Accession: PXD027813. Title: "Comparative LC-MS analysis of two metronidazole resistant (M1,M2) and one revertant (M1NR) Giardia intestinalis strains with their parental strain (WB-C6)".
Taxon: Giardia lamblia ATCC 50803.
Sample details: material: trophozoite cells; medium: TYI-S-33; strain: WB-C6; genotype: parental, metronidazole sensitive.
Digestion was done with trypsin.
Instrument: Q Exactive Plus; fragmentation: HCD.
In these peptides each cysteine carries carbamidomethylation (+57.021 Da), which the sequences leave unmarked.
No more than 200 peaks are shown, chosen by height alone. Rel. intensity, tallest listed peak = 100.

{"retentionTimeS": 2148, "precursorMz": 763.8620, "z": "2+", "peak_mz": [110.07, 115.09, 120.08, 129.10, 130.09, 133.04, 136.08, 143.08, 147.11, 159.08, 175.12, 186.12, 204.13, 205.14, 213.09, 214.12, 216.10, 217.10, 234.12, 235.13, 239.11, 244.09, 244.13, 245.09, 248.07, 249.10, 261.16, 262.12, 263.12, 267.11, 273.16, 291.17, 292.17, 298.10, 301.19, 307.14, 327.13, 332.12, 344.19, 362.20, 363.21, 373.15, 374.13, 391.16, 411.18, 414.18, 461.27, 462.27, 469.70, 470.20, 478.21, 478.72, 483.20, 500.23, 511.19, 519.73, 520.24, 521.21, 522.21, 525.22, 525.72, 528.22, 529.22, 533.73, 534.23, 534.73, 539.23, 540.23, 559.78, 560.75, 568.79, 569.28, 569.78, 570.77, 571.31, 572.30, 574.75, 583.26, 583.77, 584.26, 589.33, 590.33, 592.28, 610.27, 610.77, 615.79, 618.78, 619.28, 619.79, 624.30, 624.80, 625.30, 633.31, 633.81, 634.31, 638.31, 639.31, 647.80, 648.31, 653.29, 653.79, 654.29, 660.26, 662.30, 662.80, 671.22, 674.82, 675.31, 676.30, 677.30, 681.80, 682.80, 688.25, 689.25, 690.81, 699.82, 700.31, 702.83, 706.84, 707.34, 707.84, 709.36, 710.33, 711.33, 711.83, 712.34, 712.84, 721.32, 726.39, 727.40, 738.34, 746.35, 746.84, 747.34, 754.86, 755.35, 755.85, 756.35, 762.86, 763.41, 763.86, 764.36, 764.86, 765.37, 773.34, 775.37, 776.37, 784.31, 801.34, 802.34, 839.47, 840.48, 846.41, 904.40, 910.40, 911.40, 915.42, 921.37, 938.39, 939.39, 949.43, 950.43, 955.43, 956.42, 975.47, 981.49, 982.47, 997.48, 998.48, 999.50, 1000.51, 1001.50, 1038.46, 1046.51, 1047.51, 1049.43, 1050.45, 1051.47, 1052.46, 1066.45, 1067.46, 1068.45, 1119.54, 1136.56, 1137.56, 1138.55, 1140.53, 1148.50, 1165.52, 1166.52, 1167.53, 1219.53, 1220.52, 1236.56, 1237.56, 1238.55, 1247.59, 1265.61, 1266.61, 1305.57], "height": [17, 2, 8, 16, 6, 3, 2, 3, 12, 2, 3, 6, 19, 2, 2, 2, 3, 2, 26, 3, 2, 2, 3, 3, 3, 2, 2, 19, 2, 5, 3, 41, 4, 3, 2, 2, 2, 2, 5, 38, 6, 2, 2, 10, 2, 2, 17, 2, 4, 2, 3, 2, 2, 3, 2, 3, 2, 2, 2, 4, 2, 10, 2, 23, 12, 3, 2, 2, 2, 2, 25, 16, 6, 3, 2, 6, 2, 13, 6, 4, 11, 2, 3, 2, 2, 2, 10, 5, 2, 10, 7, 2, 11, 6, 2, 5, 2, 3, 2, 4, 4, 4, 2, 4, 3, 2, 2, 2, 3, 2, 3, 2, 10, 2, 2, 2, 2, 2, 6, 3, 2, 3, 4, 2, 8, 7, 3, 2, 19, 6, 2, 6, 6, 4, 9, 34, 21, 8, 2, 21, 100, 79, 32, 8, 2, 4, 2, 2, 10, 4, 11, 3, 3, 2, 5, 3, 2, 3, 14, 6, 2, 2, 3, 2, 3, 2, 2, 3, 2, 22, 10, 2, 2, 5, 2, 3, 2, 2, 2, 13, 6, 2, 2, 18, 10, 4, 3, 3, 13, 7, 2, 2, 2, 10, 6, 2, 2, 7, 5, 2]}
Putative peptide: NFEHCLHQVASGK - 99%
Mods: only the fixed ones | Calculated monoisotopic mass: 1525.7096 Da | Mass error: -0.1 ppm | Intensity explained: 84% | Backbone bonds with an ion: 12 of 12 | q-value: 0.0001
Fragment ions:
110.07  immonium H
120.08  immonium F
129.10  y1-18
130.09  y1-17
133.04  immonium C(cam)
147.11  y1
159.08  int AS
186.12  y2-18
204.13  y2
205.14  y2 isotope
216.10  int ASG
234.12  a2
235.13  a2 isotope
239.11  int EH-28
245.09  b2-17
249.10  int EH-18
262.12  b2
263.12  b2 isotope
267.11  int EH
273.16  y3-18
291.17  y3
292.17  y3 isotope
298.10  int HC
344.19  y4-18
362.20  y4
363.21  y4 isotope
373.15  b3-18
374.13  b3-17
391.16  b3
411.18  int HCL
414.18  int FEH
461.27  y5
462.27  y5 isotope
469.70  b7^2+
470.20  b7^2+ isotope
511.19  b4-17
525.22  b8-17^2+
525.72  b8-17^2+ isotope
528.22  b4
529.22  b4 isotope
533.73  b8^2+
534.23  b8^2+ isotope
534.73  b8^2+ 2nd isotope
559.78  y10-18^2+
568.79  y10^2+
569.28  y10^2+ isotope
569.78  y10^2+ 2nd isotope
572.30  y6-17
574.75  b9-17^2+
583.26  b9^2+
583.77  b9^2+ isotope
584.26  b9^2+ 2nd isotope
589.33  y6
590.33  y6 isotope
610.27  b10-17^2+
610.77  b10-17^2+ isotope
618.78  b10^2+
619.28  b10^2+ isotope
619.79  b10^2+ 2nd isotope
624.30  y11-18^2+
624.80  y11-18^2+ isotope
625.30  y11-18^2+ 2nd isotope
633.31  y11^2+
633.81  y11^2+ isotope
634.31  y11^2+ 2nd isotope
653.29  b11-18^2+
653.79  b11-18^2+ isotope
654.29  b11-18^2+ 2nd isotope
660.26  a5
662.30  b11^2+
662.80  b11^2+ isotope
671.22  b5-17
681.80  b12-18^2+
688.25  b5
689.25  b5 isotope
690.81  b12^2+
706.84  y12^2+
707.34  y12^2+ isotope
707.84  y12^2+ 2nd isotope
709.36  y7-17
726.39  y7
727.40  y7 isotope
754.86  parent-18^2+
755.35  parent-17^2+
755.85  parent-17^2+ isotope
756.35  parent-17^2+ 2nd isotope
763.86  parent^2+
764.36  parent^2+ isotope
764.86  parent^2+ 2nd isotope
765.37  parent^2+ 3rd isotope
773.34  a6
784.31  b6-17
801.34  b6
802.34  b6 isotope
839.47  y8
840.48  y8 isotope
910.40  a7
911.40  a7 isotope
921.37  b7-17
938.39  b7
939.39  b7 isotope
981.49  y9-18
982.47  y9-17
999.50  y9
1000.51  y9 isotope
1001.50  y9 2nd isotope
1038.46  a8
1049.43  b8-17
1066.45  b8
1067.46  b8 isotope
1068.45  b8 2nd isotope
1119.54  y10-17
1136.56  y10
1137.56  y10 isotope
1148.50  b9-17
1165.52  b9
1166.52  b9 isotope
1167.53  b9 2nd isotope
1219.53  b10-17
1220.52  b10-17 isotope
1236.56  b10
1237.56  b10 isotope
1238.55  b10 2nd isotope
1247.59  y11-18
1265.61  y11
1266.61  y11 isotope
1305.57  b11-18